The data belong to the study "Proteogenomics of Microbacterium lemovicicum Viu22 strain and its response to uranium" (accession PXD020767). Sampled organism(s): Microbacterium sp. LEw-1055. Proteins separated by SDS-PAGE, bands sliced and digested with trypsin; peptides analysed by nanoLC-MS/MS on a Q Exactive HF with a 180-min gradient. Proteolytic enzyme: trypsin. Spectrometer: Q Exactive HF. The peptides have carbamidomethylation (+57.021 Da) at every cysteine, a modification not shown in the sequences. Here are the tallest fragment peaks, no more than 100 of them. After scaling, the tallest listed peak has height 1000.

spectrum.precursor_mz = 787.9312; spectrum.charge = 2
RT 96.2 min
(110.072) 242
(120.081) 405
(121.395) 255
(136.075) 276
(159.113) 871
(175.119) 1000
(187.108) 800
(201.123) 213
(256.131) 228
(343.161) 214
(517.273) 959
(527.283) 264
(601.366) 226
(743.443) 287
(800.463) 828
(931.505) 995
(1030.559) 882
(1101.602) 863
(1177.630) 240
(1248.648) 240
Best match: SVSSLAVMGLLPSSAR, 0.99
Modifications: none
Elemental formula: C67H119N19O22S
Precursor mass error: -1.2 ppm
Matched intensity: 82%
Cleavages seen: 8 of 15
Peak identities: 159.113 -> a2; 175.119 -> y1; 187.108 -> b2; 201.123 -> int SL; 256.131 -> b3-H2O; 343.161 -> b4-H2O; 517.273 -> y5; 527.283 -> b6-H2O; 743.443 -> y7; 800.463 -> y8; 931.505 -> y9; 1030.559 -> y10; 1101.602 -> y11